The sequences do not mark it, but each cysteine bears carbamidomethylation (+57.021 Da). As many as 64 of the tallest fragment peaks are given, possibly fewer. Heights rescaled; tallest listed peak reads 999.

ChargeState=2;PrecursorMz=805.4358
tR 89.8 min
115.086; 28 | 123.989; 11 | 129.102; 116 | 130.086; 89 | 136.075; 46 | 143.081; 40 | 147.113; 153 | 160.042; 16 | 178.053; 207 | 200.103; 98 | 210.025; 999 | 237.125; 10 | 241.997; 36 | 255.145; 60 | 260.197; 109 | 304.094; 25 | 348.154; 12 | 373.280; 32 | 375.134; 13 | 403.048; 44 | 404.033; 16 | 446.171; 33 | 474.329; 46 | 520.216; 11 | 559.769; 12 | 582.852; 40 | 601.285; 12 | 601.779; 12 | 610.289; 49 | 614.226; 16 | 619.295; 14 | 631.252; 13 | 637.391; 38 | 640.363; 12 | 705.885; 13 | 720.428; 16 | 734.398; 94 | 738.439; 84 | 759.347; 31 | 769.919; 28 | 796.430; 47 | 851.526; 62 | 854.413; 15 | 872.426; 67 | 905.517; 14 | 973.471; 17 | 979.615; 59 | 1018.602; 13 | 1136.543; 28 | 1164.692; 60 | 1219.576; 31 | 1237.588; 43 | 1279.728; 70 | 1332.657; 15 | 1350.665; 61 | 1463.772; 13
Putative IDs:
- AAGMDGQKITYTLIK: 99%
PTMs: none
Error: +1.6 ppm
Matched intensity: 56%
Precursor neutral mass: 1608.857 Da
Residues the ladder does not order: G6-Q7
Assignments: 147.11 -> y_1 | 129.10 -> y_1-H2O | 260.20 -> y_2 | 200.10 -> b_3 | 734.40 -> y_13++ | 130.09 -> y_1-NH3 | 738.44 -> y_6 | 1279.73 -> y_11 | 872.43 -> b_9 | 851.53 -> y_7 | 1350.67 -> b_13 | 1164.69 -> y_10 | 979.62 -> y_8 | 610.29 -> b_12-H2O++ | 796.43 -> precursor-H2O++ | 136.08 -> imm Y | 474.33 -> y_4 | 1237.59 -> b_12 | 582.85 -> y_10++ | 143.08 -> b_2 | 637.39 -> y_5 | 446.17 -> b_5 | 373.28 -> y_3 | 759.35 -> b_8 | 1219.58 -> b_12-H2O | 115.09 -> a_2 | 1136.54 -> b_11 | 769.92 -> y_14++ | 304.09 -> GMD internal | 973.47 -> b_10 | 614.23 -> b_7-NH3 | 720.43 -> y_6-H2O | 1332.66 -> b_13-H2O | 854.41 -> b_9-H2O | 619.30 -> b_12++ | 1463.77 -> b_14 | 375.13 -> AGMD internal | 631.25 -> b_7 | 705.89 -> y_12++ | 559.77 -> b_11-H2O++ | 640.36 -> y_11++

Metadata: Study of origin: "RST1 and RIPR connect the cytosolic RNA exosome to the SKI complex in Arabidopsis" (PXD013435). Organism of origin: Arabidopsis thaliana. Sample conditions: strain: Col-0; material: flower buds. enzyme=trypsin. Tandem mass spectra were obtained on Q Exactive.